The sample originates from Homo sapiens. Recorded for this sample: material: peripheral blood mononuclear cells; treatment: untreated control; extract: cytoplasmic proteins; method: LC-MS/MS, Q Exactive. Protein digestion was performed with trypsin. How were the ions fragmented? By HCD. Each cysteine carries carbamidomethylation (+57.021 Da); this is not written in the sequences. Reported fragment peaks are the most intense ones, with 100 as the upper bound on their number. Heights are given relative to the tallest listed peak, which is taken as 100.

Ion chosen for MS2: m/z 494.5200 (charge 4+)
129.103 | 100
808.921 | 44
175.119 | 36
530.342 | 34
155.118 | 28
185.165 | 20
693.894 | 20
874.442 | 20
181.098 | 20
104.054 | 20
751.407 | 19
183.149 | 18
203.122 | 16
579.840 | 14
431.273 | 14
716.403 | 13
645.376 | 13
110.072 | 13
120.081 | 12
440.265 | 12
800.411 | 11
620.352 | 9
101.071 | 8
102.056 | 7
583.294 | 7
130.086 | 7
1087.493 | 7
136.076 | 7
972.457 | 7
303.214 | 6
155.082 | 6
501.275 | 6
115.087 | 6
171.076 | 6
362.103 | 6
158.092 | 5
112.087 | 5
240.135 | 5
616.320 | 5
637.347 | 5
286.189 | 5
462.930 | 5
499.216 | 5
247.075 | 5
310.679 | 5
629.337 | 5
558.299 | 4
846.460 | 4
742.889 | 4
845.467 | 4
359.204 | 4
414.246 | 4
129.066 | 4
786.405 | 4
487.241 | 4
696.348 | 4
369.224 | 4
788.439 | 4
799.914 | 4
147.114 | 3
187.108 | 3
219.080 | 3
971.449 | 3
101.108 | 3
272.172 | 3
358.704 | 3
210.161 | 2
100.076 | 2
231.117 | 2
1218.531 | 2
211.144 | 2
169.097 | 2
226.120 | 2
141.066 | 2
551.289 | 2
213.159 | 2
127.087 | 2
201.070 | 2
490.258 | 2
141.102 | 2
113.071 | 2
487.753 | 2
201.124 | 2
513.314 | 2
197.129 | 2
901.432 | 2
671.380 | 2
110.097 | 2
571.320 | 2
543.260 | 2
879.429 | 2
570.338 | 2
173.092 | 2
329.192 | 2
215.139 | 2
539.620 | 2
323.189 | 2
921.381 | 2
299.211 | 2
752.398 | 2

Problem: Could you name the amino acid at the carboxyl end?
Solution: It is arginine (R).

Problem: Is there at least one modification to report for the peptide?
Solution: No reportable modification.

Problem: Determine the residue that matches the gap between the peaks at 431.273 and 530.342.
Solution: The difference is 99.069, which corresponds to valine (V), residue mass 99.068.

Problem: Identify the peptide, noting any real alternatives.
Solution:
* KVMDDLDRASKADVQKR (confidence 90%)

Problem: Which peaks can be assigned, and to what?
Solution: imm. Q 101.071, a1 101.108, imm. M 104.054, imm. R-NH3 112.087, y1-NH3 158.092, y1 175.119, internal-VM-CO 203.122, b2-H2O 210.161, b2-NH3 211.144, internal-MD-CO 219.080, internal-VM 231.117, internal-MD 247.075, y2-NH3 286.189, y2 303.214, y5²⁺ 323.189, y6²⁺ 358.704, internal-MDD 362.103, y3-NH3 414.246, y3 431.273, y12³⁺ 462.930, b8²⁺ 487.241, prec-NH3⁴⁺ 490.258, y13³⁺ 501.275, y4-NH3 513.314, y4 530.342, y14³⁺ 539.620, y10-NH3²⁺ 571.320, y10²⁺ 579.840, y15³⁺ 583.294, y16³⁺ 616.320, y11²⁺ 637.347, y5 645.376, y12²⁺ 693.894, y6 716.403, y13-NH3²⁺ 742.889, y13²⁺ 751.407, y14-H2O²⁺ 799.914, y14-NH3²⁺ 800.411, y14²⁺ 808.921, y15²⁺ 874.442

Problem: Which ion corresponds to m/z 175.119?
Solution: The signal at m/z 175.119 corresponds to y1, namely the last residue (R), charge 1+.

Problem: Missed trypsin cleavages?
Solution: No cut occurred after K1, R8, K11 and K16, so the count is 4.

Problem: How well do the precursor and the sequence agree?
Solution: Taking 494.5152 as the calculated m/z, the error equals +9.7 ppm.